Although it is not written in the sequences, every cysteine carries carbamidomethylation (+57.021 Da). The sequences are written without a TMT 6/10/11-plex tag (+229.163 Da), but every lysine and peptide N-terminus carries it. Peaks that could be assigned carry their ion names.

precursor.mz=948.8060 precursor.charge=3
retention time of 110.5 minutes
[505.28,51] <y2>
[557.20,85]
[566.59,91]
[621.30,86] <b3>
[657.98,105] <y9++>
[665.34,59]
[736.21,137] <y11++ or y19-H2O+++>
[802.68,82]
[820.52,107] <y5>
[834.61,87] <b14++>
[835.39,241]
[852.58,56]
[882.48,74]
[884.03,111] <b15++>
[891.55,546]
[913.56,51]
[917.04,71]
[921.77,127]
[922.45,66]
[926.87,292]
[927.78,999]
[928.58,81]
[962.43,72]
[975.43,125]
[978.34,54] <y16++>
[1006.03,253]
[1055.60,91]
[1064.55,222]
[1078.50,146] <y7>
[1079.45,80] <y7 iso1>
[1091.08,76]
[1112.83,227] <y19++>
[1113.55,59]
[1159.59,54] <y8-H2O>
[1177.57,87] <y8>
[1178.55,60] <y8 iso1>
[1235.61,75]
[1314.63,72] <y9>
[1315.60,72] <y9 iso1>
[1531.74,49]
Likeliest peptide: M[+15.9949]EN[+0.9840]GVLGNALEGVHVEEEEGEK, likely, 80%; alternatively another sequence or form, long shot, 20%

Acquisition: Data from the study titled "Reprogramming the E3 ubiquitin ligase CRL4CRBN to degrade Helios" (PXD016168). The biological source of the sample is Homo sapiens. Sample conditions: run type: fraction series; strain: Jurkat; material: cells; health: T-cell acute lymphoblastic leukemia cell line; time: 4 hours; tmt channels: vehicle (DMSO) x3, ALV1 1 µM, ALV2 1 µM; fraction: 1. Proteolysis: trypsin. Which instrument and fragmentation? Orbitrap Fusion Lumos and CID. The fragment scans are low resolution (about ±0.5 m/z).